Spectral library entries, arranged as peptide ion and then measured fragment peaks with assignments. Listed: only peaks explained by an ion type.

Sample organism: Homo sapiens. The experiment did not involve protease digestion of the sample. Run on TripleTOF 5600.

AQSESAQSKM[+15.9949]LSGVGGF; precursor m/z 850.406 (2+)
120.0790 69 immonium F
183.0810 20 b2-NH3
200.1020 100 b2
280.1230 44 y3
287.1350 49 b3
348.1590 19 int. M[+15.9949]LS
374.1650 20 int. SAQS
485.1970 23 b5-H2O
503.2000 16 b5
652.7920 19 b13-NH3²⁺
661.3020 28 b13²⁺
847.4570 20 y9-CH4SO
911.4920 23 y9
998.4840 28 y10
1046.4561 23 b10-H2O
1064.5050 22 b10
1109.5330 46 y11-NH3
1133.5970 24 y12-CH4SO
1177.5300 36 b11
1246.5760 15 b12-H2O
1420.6960 38 b14
1436.7111 16 y15-CH4SO
1482.6860 17 y15-H2O
Estimated confidence: near certain, 99%

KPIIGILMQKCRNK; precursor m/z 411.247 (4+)
129.1030 57 y1-H2O
339.2420 45 b3
417.2610 17 y3
492.3150 23 b5-NH3
509.3420 53 b5
520.2600 24 y4
567.3200 16 y9²⁺
622.4400 31 b6
648.3680 73 y5
718.5010 12 b7-NH3
759.3990 14 y6-NH3
776.4240 50 y6
1020.5430 100 y8
1190.6790 42 y10
1513.8870 28 y13
Estimated confidence: near certain, 99%

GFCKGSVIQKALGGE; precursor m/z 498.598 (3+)
205.0800 17 y2
242.1550 9 int. IQ
262.1000 16 y3
328.1950 8 int. QKA
408.2200 15 y8²⁺
475.2210 31 b5-H2O
556.3020 8 y6-H2O
560.3060 9 b11²⁺
574.3260 57 y6
580.2530 28 b6
645.3440 28 b13²⁺
661.3200 36 b7-H2O
673.8680 30 b14²⁺
679.3230 100 b7
684.3700 45 y7-H2O
685.3540 17 y7-NH3
702.3830 94 y7
792.4090 63 b8
815.4750 14 y8
902.4700 7 b9-H2O
920.4740 33 b9
1232.6710 46 b12
1271.7020 34 b13-H2O
Estimated confidence: near certain, 99%

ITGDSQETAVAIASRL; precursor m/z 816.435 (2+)
215.1340 36 b2
630.3980 88 y6
729.4680 39 y7
800.4960 86 y8
901.5390 68 y9
1030.5670 49 y10
1158.6760 29 y11
1245.6680 23 y12
1417.7629 100 y14
Estimated confidence: near certain, 98%

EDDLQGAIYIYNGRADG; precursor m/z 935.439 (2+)
342.0910 26 b3-H2O
360.1140 14 b3
455.1910 12 b4-H2O
475.2140 7 y5
572.2290 10 y6-NH3
583.2250 20 b5-H2O
589.2660 10 y6
598.3150 8 y11-NH3²⁺
729.3010 8 b7
752.3420 58 y7
842.4060 14 b8
865.4210 33 y8
1028.4910 86 y9
1141.5820 47 y10
1195.5350 9 y11-NH3
1212.6090 15 y11
1251.6290 10 y12-H2O
1269.6340 100 y12
1380.6780 15 y13-NH3
1397.6600 15 y13
Estimated confidence: near certain, 99%